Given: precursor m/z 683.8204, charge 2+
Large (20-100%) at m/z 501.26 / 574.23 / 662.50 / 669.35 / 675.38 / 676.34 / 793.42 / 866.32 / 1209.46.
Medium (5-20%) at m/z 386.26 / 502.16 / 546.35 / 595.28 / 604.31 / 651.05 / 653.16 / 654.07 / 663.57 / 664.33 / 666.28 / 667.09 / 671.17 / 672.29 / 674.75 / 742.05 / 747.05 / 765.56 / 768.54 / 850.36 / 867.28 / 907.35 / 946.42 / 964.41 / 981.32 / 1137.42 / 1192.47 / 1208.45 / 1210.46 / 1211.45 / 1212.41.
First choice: [+229.1629]-GVDYEGGGC[+125.0477]R (99%)
Bond coverage: 8 of 9 | Precursor neutral mass: 1365.626 Da | Order not fixed by the main ion series: G1-V2
Annotation: 386.26 b2, 501.26 b3, 502.16 b3 iso1, 574.23 y5, 664.33 b4, 674.75 prec-H2O(2+), 793.42 b5, 850.36 b6, 866.32 y7, 867.28 y7 iso1, 907.35 b7, 946.42 b8-H2O, 964.41 b8, 981.32 y8, 1192.47 b9

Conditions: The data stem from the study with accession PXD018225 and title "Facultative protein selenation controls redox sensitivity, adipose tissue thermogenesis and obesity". The sample was obtained from Mus musculus. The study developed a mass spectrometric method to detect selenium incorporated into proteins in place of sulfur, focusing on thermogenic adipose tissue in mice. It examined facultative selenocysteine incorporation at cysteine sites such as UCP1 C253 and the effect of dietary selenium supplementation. Peptides were produced with trypsin as the protease. Which instrument and fragmentation? LTQ Orbitrap Velos and CID. Low-resolution MS/MS; allow 0.5 m/z on fragment masses.